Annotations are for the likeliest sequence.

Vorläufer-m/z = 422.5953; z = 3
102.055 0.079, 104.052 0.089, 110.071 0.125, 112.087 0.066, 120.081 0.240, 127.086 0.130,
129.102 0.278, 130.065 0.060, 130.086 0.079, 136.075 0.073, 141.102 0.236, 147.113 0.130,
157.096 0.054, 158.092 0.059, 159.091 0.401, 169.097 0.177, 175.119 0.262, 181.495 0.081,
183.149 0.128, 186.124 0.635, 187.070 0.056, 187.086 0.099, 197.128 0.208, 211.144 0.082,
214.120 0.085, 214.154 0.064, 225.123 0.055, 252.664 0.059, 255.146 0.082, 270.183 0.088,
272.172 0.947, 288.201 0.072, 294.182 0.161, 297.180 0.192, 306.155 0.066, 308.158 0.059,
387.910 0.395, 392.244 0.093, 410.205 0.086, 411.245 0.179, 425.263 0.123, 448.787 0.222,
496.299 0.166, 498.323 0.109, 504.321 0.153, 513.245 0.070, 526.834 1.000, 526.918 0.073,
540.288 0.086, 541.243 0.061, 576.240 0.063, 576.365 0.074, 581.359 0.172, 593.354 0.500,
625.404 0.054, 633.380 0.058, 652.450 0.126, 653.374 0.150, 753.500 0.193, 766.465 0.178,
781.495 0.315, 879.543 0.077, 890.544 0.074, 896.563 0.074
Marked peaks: {"y9(2+)": 526.834, "y2": 272.172, "a2": 186.124, "y1": 175.119, "y7(2+)": 448.787, "y6-NH3": 766.465, "y5-NH3": 653.374, "y8(2+)": 498.323, "y6(2+)": 392.244, "internal GVI": 270.183, "y4-NH3": 540.288, "b2": 214.120, "y2-NH3": 255.146, "imm E": 102.055, "y7-NH3": 879.543, "y7": 896.563, "y10(2+)": 576.365, "imm R-NH3": 112.087, "y1-NH3": 158.092}
Putative peptide: NVGVILLREPR
Posterior probability: 99%
Modified residues: none
Chemical formula: C56H100N18O15
Matched intensity: 41%
Cleavages seen: 7 of 10
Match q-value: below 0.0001
From protein: Uncharacterized protein (TGME49_266080, S8EZ69)
Protein's organism: Toxoplasma gondii
Residues the ladder does not order: L6-E9

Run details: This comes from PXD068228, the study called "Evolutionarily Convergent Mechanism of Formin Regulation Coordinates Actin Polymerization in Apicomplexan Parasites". In terms of species, the sample is from Toxoplasma gondii ME49. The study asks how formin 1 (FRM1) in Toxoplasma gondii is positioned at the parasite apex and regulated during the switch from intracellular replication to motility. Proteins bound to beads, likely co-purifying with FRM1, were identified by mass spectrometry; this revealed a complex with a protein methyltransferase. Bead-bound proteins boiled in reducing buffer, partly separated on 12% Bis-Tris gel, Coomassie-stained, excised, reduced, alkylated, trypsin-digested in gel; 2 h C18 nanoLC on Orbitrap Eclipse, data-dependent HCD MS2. The sample: strain: ME49; extract: in-gel tryptic digest. Digestion: trypsin. Mass spectrometer: Orbitrap Eclipse.